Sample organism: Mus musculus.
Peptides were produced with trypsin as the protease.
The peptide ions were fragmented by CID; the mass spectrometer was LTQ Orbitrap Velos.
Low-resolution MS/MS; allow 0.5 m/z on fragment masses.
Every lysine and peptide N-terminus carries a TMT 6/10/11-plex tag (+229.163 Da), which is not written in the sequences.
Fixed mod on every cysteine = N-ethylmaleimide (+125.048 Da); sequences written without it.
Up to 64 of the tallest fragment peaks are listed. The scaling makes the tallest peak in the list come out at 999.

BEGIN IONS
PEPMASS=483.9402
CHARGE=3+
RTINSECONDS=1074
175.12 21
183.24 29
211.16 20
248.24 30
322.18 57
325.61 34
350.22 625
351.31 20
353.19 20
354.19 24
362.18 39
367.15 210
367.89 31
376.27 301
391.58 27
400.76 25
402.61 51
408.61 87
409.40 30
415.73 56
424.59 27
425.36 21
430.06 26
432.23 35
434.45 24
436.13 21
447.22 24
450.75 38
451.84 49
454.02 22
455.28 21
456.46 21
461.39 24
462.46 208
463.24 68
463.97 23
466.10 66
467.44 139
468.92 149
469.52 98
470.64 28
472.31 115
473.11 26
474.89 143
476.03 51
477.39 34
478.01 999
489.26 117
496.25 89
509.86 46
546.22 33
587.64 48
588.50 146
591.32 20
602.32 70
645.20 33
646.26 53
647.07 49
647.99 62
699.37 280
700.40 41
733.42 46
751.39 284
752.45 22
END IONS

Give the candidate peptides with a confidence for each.
HEPGTPLGGTVR, probability 99%

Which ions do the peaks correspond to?
175.12 [y1+], 432.23 [y4+], 489.26 [y5+], 602.32 [y6+], 699.37 [y7+], 350.22 [y7++], 367.15 [b1+], 496.25 [b2+], 751.39 [b5+], 376.27 [b5++], 468.92 [y10-H2O++], 472.31 [b7-H2O++ or y5-NH3+], 700.40 [y7+ M+1], 752.45 [b5+ M+1]